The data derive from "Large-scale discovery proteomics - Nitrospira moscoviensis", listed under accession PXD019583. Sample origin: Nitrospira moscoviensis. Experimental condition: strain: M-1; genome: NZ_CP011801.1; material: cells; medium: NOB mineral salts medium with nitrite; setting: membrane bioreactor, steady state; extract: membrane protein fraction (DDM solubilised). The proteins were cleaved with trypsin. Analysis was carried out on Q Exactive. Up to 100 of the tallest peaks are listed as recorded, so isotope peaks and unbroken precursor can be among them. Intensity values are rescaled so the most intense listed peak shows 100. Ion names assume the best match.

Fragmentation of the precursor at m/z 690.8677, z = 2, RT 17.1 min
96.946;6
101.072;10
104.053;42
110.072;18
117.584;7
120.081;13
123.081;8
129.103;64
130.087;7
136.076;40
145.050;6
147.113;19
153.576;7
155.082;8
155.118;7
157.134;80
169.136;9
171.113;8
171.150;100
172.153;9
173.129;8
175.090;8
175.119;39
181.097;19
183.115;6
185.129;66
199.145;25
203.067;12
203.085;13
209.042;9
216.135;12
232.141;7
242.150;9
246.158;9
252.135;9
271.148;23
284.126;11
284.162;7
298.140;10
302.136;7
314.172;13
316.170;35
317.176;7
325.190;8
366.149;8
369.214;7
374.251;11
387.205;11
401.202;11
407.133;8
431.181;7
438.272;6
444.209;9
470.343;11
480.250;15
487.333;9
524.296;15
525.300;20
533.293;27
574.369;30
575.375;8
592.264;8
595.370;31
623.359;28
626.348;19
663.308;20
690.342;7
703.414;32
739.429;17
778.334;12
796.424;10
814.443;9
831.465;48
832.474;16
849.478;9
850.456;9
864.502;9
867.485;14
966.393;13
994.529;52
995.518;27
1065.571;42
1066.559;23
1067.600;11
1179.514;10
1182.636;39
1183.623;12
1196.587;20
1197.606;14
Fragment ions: imm. Q = 101.072, imm. M = 104.053, imm. Y = 136.076, a2 = 157.134, y1 = 175.119, b2 = 185.129, y2 = 246.158, b3 = 316.170, b3 isotope = 317.176, MAY internal = 366.149, y3 = 374.251, b4 = 387.205, y4 = 487.333, y9++ = 533.293, y5 = 574.369, y5 isotope = 575.375, y6 = 703.414, y7-NH3 = 814.443, y7 = 831.465, y7 isotope = 832.474, y8 = 994.529, y9 = 1065.571, y10 = 1196.587
Best hit: ALMAYQESLKAR, 99%
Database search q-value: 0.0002; Source protein: Putative Peptidyl-prolyl cis-trans isomerase D (NITMOv2_0866, A0A0K2G8J9); Taxon: Nitrospira moscoviensis; Order taken from the database: A1-L2
Likely also present: VVDSLQLTSKYK (2+, m/z 690.90): y1 = 147.113, b2 = 199.145, b3 = 314.172, b4 = 401.202, y3 = 438.272, y5 = 626.348, y10 = 1182.636